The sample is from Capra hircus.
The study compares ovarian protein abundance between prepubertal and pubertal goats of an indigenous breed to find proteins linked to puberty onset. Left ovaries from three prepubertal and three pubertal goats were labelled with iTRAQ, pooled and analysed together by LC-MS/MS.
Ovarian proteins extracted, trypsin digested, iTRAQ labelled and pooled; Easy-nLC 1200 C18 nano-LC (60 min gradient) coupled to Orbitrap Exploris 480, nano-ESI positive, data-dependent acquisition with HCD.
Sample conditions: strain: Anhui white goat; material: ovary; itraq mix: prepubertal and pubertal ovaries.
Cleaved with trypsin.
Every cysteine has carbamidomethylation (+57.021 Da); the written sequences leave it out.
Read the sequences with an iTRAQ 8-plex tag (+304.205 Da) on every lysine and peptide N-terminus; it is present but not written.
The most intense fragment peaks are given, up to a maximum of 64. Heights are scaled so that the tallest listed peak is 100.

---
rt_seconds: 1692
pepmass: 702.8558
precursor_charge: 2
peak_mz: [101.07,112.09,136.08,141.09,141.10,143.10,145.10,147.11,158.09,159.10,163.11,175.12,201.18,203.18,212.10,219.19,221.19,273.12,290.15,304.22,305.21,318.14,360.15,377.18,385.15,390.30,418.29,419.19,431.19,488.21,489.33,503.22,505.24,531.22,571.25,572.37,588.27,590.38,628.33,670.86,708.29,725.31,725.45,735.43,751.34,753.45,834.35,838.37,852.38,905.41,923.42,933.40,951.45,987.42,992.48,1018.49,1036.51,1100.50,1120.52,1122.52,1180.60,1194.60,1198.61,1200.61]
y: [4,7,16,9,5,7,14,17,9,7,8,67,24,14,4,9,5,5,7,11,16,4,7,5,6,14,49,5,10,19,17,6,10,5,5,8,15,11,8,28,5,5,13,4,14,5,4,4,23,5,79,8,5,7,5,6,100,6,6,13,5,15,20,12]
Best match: IATYM(ox)QSDR
Probability: 99%
PTMs: oxidation on M5; Molecular formula: C52[13C]7H97N16[15N]O20S; Calculated mass: 1403.7022 Da; Matched intensity: 51%; Bond coverage: 8 of 8; Order not fixed by the main ion series: none
What each peak is: 175.12 -> y1 | 290.15 -> y2 | 377.18 -> y3 | 505.24 -> y4 | 987.42 -> y8 | 418.29 -> b1 | 489.33 -> b2 | 590.38 -> b3 | 753.45 -> b4 | 158.09 -> y1-17 | 273.12 -> y2-17 | 360.15 -> y3-17 | 488.21 -> y4-17 | 588.27 -> y5-64 | 751.34 -> y6-64 | 852.38 -> y7-64 | 923.42 -> y8-64 | 572.37 -> b3-18 | 735.43 -> b4-18 | 390.30 -> a1 | 725.45 -> a4 | 670.86 -> precursor-64^2 | 101.07 -> immonium Q | 112.09 -> immonium R-17 | 136.08 -> immonium Y